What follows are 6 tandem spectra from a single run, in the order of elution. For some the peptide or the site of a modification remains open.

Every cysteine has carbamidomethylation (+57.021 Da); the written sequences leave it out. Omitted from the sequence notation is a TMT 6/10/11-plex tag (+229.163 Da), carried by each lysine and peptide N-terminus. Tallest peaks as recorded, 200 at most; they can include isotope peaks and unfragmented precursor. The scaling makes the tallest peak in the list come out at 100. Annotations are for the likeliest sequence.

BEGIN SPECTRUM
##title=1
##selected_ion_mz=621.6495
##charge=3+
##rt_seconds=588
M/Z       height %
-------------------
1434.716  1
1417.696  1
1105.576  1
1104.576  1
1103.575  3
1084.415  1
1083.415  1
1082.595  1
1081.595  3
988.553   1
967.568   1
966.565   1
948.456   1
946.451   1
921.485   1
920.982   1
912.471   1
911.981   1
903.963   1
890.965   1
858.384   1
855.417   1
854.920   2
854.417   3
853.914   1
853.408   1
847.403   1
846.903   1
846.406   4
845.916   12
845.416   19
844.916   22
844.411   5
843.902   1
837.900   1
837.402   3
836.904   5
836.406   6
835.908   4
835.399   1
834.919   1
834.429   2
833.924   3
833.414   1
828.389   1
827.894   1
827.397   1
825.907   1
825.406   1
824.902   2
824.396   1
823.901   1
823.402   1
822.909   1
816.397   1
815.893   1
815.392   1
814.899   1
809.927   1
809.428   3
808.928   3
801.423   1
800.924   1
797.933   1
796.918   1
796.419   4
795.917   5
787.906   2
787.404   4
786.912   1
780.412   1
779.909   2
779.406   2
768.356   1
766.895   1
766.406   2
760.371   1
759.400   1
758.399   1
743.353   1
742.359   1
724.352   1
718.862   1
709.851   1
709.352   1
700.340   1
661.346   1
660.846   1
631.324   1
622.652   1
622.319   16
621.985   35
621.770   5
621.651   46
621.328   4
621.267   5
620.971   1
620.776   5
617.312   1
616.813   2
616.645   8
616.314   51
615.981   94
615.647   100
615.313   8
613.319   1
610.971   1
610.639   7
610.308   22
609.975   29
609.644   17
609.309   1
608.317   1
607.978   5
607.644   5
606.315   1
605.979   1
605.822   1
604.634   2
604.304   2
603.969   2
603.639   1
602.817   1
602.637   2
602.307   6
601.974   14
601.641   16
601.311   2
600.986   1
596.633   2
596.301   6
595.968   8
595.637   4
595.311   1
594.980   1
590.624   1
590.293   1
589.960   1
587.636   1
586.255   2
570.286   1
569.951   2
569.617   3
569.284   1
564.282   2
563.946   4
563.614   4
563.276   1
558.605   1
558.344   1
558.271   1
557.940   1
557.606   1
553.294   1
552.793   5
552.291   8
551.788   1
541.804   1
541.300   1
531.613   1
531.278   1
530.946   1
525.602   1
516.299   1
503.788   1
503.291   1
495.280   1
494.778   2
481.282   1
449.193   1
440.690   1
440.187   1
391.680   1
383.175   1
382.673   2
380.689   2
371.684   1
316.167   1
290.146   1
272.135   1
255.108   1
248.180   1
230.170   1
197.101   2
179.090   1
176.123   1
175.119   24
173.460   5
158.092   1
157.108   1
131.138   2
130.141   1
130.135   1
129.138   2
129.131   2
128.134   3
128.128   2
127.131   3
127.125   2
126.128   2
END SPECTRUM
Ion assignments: 175.119 y1+ +R, 290.146 y2+ +D, 631.324 y5+ +ANR, 316.167 y5++, 760.371 y6+ +E, 380.689 y6++, 988.553 b4+, 494.778 b4++, 1103.575 b5+ +D, 552.291 b5++, 1417.696 b8+ +EAN, 709.352 b8++, 787.404 b9++ +R, 844.916 b10++ +D, 157.108 y1-H2O+, 158.092 y1-NH3+, 272.135 y2-H2O+, 613.319 y5-H2O+, 742.359 y6-H2O+, 371.684 y6-H2O++, 835.908 b10-H2O++, 836.406 b10-NH3++, 615.647 precursor-H2O+++, 621.651 precursor+++, 230.170 tag ion, 126.128 tag reporter, 127.125 tag reporter, 127.131 tag reporter, 128.128 tag reporter, 128.134 tag reporter, 129.131 tag reporter, 129.138 tag reporter, 130.135 tag reporter, 130.141 tag reporter, 131.138 tag reporter, 176.123 y1+ isotope, 495.280 b4++ isotope, 552.793 b5++ isotope, 553.294 b5++ 2nd isotope, 615.981 precursor-H2O+++ isotope, 616.314 precursor-H2O+++ 2nd isotope, 616.645 precursor-H2O+++ 3rd isotope, 621.985 precursor+++ isotope, 622.319 precursor+++ 2nd isotope, 622.652 precursor+++ 3rd isotope, 709.851 b8++ isotope, 787.906 b9++ isotope, 836.904 b10-NH3++ isotope, 837.402 b10-NH3++ 2nd isotope, 837.900 b10-NH3++ 3rd isotope, 845.416 b10++ isotope, 845.916 b10++ 2nd isotope, 1104.576 b5+ isotope, 1105.576 b5+ 2nd isotope
Match: YKSEDEANRDR and a sodium ion in place of a proton (+21.982 Da), position not fixed by the fragments (90%)

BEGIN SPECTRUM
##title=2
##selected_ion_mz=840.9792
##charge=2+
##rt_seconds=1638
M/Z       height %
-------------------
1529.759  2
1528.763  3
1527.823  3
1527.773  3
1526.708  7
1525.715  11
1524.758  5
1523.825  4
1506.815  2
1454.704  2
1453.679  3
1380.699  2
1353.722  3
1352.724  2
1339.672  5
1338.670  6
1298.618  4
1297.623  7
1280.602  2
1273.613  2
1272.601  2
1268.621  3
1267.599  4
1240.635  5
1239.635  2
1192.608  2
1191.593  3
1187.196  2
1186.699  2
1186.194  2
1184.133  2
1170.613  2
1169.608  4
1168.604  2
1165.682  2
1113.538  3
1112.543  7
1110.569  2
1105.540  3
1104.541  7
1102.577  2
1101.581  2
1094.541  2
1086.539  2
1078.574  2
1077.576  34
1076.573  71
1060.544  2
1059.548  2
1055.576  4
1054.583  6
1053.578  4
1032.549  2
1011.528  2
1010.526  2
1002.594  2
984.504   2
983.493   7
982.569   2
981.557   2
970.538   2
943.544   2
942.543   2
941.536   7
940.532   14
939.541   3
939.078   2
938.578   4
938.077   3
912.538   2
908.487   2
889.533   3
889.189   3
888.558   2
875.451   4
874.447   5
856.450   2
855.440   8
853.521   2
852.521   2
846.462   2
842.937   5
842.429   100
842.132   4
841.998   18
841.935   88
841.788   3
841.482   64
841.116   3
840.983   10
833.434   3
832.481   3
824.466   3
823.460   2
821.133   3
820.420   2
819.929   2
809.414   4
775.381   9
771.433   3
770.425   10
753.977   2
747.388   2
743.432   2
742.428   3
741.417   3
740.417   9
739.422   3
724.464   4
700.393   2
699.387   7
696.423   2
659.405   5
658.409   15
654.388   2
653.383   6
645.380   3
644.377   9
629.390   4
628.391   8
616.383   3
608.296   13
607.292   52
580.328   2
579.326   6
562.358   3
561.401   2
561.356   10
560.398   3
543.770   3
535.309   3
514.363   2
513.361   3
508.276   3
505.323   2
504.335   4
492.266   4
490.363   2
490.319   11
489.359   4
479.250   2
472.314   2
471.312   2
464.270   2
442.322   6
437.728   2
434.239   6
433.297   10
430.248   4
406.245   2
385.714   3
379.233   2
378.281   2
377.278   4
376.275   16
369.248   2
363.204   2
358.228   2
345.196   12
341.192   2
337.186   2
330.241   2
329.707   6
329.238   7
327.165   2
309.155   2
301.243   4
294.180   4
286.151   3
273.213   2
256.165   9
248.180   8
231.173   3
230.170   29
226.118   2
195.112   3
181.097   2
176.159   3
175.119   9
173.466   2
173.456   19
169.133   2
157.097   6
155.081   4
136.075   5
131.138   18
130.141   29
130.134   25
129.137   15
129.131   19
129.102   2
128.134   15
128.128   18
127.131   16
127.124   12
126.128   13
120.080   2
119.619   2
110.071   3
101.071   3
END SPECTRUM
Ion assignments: 376.275 y1+ +K, 505.323 y2+ +E, 739.422 y4+ +SF, 939.541 y6+ +SL, 1053.578 y7+ +N, 1168.604 y8+ +N[Deamidated], 1239.635 y9+ +A, 1352.724 y10+ +L, 329.238 b1+ +V, 442.322 b2+ +L, 513.361 b3+ +A, 628.391 b4+ +N[Deamidated], 742.428 b5+ +N, 301.243 a1+, 840.983 precursor++, 120.080 imm F, 230.170 tag ion, 126.128 tag reporter, 127.124 tag reporter, 127.131 tag reporter, 128.128 tag reporter, 128.134 tag reporter, 129.131 tag reporter, 129.137 tag reporter, 130.134 tag reporter, 130.141 tag reporter, 131.138 tag reporter, 231.173 tag ion isotope, 330.241 b1+ isotope, 377.278 y1+ isotope, 378.281 y1+ 2nd isotope, 514.363 b3+ isotope, 629.390 b4+ isotope, 743.432 b5+ isotope
Match: VLAN[Deamidated]NSLSFEK (75%)

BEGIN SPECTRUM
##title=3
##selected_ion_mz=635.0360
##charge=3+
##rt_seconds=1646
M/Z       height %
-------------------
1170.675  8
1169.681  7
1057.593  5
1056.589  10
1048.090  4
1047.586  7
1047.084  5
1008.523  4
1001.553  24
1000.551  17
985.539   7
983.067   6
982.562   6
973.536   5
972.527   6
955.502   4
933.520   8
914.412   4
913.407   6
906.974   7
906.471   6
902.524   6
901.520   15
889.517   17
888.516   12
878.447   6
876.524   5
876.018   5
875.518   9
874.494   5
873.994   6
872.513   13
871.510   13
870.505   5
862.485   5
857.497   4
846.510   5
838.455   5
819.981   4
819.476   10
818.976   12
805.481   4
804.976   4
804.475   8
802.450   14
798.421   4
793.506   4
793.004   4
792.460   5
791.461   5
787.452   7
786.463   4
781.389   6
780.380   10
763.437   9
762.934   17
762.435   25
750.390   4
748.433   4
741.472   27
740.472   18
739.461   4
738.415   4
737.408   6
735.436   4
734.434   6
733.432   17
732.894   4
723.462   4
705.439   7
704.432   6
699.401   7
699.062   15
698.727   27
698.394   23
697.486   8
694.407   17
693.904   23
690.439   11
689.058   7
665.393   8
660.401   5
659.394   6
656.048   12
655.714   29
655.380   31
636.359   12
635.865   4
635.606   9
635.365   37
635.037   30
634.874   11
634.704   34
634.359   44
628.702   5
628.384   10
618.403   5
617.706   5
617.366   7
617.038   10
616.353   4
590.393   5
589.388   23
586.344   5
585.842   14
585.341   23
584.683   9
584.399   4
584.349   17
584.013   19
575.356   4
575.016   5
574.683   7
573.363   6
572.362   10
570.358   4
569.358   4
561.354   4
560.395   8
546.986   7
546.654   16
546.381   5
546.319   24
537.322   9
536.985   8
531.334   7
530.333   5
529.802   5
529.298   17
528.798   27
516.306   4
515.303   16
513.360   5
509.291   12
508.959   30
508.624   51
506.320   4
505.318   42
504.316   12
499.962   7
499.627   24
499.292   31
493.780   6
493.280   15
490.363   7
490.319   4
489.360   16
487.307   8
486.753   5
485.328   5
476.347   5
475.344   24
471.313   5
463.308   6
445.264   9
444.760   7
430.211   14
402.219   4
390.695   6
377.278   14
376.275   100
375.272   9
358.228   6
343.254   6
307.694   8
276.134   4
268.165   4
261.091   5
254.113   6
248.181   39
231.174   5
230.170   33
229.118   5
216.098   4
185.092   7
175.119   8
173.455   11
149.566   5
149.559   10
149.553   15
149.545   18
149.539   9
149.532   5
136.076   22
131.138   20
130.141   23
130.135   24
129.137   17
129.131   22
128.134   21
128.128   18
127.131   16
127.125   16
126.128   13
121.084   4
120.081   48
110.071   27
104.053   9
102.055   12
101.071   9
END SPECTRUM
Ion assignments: 376.275 y1+ +K, 505.318 y2+ +E, 733.432 y4+ +VE, 846.510 y5+ +L, 307.694 b3++ +RLD, 493.280 b6++ +IEE, 1056.589 b7+ +A, 528.798 b7++, 1169.681 b8+ +L, 585.341 b8++, 487.307 y2-H2O+, 616.353 y3-H2O+, 628.702 precursor-H2O+++, 634.704 precursor+++, 102.055 imm E, 230.170 tag ion, 126.128 tag reporter, 127.125 tag reporter, 127.131 tag reporter, 128.128 tag reporter, 128.134 tag reporter, 129.131 tag reporter, 129.137 tag reporter, 130.135 tag reporter, 130.141 tag reporter, 131.138 tag reporter, 231.174 tag ion isotope, 377.278 y1+ isotope, 493.780 b6++ isotope, 506.320 y2+ isotope, 529.298 b7++ isotope, 529.802 b7++ 2nd isotope, 585.842 b8++ isotope, 586.344 b8++ 2nd isotope, 635.037 precursor+++ isotope, 734.434 y4+ isotope, 735.436 y4+ 2nd isotope, 1057.593 b7+ isotope, 1170.675 b8+ isotope
Match: RLDIEEALVEEK via the M+1 peak (98%)
Calculated mass: 1901.0875 Da
Residues whose order the peaks leave open: R1-D3, I4-E6, V9-E10

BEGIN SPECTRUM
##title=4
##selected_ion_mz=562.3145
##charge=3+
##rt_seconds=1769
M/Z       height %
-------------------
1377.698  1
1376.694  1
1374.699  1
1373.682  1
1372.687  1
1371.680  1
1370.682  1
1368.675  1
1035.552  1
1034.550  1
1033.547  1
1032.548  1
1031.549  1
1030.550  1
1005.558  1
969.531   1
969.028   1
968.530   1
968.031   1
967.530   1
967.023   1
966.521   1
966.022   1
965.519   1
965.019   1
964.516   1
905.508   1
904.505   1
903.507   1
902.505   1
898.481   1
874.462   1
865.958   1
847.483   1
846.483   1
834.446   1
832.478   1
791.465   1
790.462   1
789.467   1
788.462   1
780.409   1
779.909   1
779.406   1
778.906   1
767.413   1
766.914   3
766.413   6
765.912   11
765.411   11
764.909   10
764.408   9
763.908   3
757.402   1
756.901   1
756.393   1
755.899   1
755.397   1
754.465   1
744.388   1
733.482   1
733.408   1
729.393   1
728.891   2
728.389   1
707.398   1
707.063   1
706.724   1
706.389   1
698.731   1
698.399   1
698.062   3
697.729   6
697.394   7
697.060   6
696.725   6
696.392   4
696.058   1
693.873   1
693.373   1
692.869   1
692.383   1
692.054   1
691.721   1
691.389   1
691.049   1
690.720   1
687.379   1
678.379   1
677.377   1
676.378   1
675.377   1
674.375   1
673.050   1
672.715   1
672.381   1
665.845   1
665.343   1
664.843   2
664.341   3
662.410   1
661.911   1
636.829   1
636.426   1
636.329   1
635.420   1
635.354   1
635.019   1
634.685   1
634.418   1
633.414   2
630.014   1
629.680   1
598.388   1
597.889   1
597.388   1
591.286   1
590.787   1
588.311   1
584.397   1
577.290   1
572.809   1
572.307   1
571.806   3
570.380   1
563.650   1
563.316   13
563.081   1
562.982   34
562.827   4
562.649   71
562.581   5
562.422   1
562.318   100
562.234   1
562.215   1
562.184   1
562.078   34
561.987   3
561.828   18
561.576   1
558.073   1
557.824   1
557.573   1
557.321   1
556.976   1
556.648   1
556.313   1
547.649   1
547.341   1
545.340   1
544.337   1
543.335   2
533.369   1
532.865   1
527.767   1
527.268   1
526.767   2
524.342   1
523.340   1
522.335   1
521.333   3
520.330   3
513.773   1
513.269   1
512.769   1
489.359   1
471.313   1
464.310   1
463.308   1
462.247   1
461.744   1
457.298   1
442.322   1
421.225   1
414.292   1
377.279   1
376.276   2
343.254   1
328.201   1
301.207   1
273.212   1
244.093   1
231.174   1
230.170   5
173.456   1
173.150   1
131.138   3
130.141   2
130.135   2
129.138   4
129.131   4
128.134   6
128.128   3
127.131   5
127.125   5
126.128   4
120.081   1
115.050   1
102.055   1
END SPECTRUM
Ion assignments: 376.276 y1+ +K, 463.308 y2+ +S, 520.330 y3+ +G, 633.414 y4+ +L, 898.481 y7+ +GGE[Cation:Na], 571.806 y9++ +ML, 636.329 y10++ +E, 692.869 y11++ +I, 462.247 y11+++, 301.207 b1+ +A, 414.292 b2+ +I, 543.335 b3+ +E, 674.375 b4+ +M, 273.212 a1+, 556.313 precursor-H2O+++, 562.318 precursor+++, 102.055 imm E, 230.170 tag ion, 126.128 tag reporter, 127.125 tag reporter, 127.131 tag reporter, 128.128 tag reporter, 128.134 tag reporter, 129.131 tag reporter, 129.138 tag reporter, 130.135 tag reporter, 130.141 tag reporter, 131.138 tag reporter, 231.174 tag ion isotope, 377.279 y1+ isotope, 544.337 b3+ isotope, 545.340 b3+ 2nd isotope, 556.648 precursor-H2O+++ isotope, 562.649 precursor+++ isotope, 562.982 precursor+++ 2nd isotope, 563.316 precursor+++ 3rd isotope, 572.307 y9++ isotope, 572.809 y9++ 2nd isotope, 634.418 y4+ isotope, 636.829 y10++ isotope, 693.373 y11++ isotope, 693.873 y11++ 2nd isotope
Match: AIEMLGGELGSK, carrying a sodium ion in place of a proton (+21.982 Da) at an undetermined site (90%)

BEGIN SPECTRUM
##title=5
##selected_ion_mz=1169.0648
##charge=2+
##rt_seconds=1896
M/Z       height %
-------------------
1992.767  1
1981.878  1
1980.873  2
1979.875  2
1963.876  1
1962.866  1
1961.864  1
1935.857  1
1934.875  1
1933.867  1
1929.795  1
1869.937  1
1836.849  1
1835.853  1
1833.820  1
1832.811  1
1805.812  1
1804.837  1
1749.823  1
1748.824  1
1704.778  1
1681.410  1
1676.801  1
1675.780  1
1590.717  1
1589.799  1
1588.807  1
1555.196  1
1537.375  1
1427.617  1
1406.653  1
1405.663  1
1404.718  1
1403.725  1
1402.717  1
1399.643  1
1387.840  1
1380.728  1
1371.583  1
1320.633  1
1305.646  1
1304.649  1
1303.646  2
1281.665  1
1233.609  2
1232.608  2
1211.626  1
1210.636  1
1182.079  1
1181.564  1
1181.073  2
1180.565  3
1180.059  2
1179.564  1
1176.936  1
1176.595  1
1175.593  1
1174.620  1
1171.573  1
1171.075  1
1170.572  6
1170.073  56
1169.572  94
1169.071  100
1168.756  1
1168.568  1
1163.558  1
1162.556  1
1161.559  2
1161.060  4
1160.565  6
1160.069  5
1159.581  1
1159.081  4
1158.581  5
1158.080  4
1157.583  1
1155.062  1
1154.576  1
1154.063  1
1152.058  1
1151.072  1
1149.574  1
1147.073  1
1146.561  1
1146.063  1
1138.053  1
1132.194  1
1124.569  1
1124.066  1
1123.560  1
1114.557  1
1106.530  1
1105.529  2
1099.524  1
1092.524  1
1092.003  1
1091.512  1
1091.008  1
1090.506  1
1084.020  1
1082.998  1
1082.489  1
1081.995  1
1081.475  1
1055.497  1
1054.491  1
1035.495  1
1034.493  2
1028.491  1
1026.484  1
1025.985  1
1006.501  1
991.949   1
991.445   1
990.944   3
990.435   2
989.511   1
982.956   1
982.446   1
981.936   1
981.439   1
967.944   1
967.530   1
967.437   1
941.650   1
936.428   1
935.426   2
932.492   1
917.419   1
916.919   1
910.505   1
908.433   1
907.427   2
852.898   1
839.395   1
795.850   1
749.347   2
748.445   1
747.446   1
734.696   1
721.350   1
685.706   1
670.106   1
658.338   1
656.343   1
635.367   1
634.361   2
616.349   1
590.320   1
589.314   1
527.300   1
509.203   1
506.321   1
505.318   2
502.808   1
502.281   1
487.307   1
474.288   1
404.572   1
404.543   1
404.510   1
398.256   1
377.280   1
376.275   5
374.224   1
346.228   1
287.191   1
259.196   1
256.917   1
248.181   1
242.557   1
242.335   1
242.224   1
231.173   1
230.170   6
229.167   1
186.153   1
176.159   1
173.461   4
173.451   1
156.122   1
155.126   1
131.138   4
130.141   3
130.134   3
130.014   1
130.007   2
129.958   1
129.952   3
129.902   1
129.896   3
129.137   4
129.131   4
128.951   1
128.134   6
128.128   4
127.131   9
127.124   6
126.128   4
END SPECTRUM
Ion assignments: nothing assigned
Match: unidentified

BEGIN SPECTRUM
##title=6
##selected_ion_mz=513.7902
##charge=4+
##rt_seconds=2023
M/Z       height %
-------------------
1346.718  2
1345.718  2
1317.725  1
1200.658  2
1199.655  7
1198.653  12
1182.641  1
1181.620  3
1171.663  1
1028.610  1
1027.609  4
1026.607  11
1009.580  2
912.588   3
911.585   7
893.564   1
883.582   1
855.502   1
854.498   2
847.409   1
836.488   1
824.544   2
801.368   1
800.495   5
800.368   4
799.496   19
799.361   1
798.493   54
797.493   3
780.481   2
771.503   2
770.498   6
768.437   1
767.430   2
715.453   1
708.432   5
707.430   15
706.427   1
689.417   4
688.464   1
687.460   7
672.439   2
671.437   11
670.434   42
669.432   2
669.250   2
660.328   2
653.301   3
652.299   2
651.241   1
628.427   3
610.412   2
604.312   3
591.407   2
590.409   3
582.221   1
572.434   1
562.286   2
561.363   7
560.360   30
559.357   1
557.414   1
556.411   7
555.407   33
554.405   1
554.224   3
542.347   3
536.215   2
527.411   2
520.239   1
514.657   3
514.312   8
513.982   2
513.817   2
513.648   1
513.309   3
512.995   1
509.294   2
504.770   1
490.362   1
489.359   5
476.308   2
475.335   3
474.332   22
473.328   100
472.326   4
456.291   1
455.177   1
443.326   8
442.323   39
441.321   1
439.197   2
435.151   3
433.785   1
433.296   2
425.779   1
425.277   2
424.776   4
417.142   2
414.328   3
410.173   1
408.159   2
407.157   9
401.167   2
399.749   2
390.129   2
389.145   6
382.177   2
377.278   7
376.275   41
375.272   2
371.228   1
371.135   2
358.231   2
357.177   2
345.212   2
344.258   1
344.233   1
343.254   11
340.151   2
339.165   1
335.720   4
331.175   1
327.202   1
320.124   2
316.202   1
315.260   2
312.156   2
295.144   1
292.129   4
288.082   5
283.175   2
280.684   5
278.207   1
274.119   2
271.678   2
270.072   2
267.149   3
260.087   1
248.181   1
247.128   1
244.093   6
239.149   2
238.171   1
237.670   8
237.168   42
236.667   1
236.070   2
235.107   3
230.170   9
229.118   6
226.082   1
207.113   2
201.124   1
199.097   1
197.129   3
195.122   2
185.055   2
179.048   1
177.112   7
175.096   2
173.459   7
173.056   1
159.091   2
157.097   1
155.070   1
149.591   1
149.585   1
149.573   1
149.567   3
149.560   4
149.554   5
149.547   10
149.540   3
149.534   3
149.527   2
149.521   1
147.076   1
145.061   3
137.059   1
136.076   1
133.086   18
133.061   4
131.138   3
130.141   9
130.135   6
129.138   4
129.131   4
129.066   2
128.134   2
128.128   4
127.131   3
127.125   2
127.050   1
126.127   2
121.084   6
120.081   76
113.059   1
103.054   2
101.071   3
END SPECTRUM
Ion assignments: 376.275 y1+ +K, 473.328 y2+ +P, 237.168 y2++, 560.360 y3+ +S, 280.684 y3++, 707.430 y4+ +F, 854.498 y5+ +F, 343.254 b1+ +L, 442.323 b2+ +V, 555.407 b3+ +I, 670.434 b4+ +D, 798.493 b5+ +Q, 911.585 b6+ +I, 1026.607 b7+ +D, 1198.653 b9+ +N[Deamidated]G, 1345.718 b10+ +F, 542.347 y3-H2O+, 271.678 y3-H2O++, 689.417 y4-H2O+, 345.212 y4-H2O++, 836.488 y5-H2O+, 504.770 y7-H2O++, 562.286 y8-H2O++, 780.481 b5-H2O+, 893.564 b6-H2O+, 1009.580 b7-NH3+, 1181.620 b9-NH3+, 315.260 a1+, 414.328 a2+, 527.411 a3+, 770.498 a5+, 883.582 a6+, 1317.725 a10+, 145.061 N[Deamidated]G-CO internal, 173.056 N[Deamidated]G internal, 201.124 ID-CO internal, 207.113 FS-CO internal, 229.118 ID internal, 235.107 FS internal, 244.093 DQ internal, 267.149 FF-CO internal, 288.082 DN[Deamidated]G internal, 295.144 FF internal, 320.124 N[Deamidated]GF internal, 357.177 IDQ internal, 382.177 FFS internal, 401.167 IDN[Deamidated]G internal, 435.151 DN[Deamidated]GF internal, 439.197 GFFS internal, 101.071 imm Q, 120.081 imm F, 230.170 tag ion, 126.127 tag reporter, 127.125 tag reporter, 127.131 tag reporter, 128.128 tag reporter, 128.134 tag reporter, 129.131 tag reporter, 129.138 tag reporter, 130.135 tag reporter, 130.141 tag reporter, 131.138 tag reporter, 121.084 imm F isotope, 237.670 y2++ isotope, 238.171 y2++ 2nd isotope, 344.258 b1+ isotope, 377.278 y1+ isotope, 443.326 b2+ isotope, 474.332 y2+ isotope, 475.335 y2+ 2nd isotope, 556.411 b3+ isotope, 557.414 b3+ 2nd isotope, 561.363 y3+ isotope, 671.437 b4+ isotope, 672.439 b4+ 2nd isotope, 708.432 y4+ isotope, 771.503 a5+ isotope, 799.496 b5+ isotope, 800.495 b5+ 2nd isotope, 855.502 y5+ isotope, 912.588 b6+ isotope, 1027.609 b7+ isotope, 1028.610 b7+ 2nd isotope, 1199.655 b9+ isotope, 1200.658 b9+ 2nd isotope, 1346.718 b10+ isotope
Match: LVIDQIDN[Deamidated]GFFSPK (90%)
Calculated mass: 2051.1345 Da
Residues whose order the peaks leave open: N8-G9

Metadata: The origin of the sample is Homo sapiens. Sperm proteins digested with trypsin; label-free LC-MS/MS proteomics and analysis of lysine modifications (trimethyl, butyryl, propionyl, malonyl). Conditions of this sample: material: sperm from semen; clinical group: normal. Digestion protease: trypsin. Measured on Orbitrap Fusion (HCD).